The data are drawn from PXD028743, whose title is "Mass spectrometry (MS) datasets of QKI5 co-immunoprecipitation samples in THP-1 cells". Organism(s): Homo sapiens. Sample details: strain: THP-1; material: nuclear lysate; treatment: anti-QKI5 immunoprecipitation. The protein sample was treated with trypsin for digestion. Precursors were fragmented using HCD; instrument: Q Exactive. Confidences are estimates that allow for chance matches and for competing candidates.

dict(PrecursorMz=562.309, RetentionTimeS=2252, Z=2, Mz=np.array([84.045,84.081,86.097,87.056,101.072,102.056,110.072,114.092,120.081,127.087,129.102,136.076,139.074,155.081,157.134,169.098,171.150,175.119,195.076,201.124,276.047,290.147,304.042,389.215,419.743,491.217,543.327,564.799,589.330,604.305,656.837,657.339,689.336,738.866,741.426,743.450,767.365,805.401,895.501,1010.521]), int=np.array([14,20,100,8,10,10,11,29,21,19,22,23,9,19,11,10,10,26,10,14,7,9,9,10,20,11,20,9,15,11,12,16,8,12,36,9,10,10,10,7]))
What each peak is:
y(1) +R: 175.119
y(5): 543.327
y(7) +PT: 741.426
y(8)(2+) +P: 419.743
y(9) +G: 895.501
y(10) +D: 1010.521
a(2): 201.124
immonium L/I: 86.097
First choice: IDGPPTPASLR
ID confidence: confident, 99%
Runners-up: none
Molecular formula: C49H82N14O16; Explained intensity: 36%; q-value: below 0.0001; Protein match: Pre-mRNA cleavage complex 2 protein Pcf11 (PCF11, O94913); Location: 780-790; Organism: Homo sapiens; Observed mass: 1122.603 Da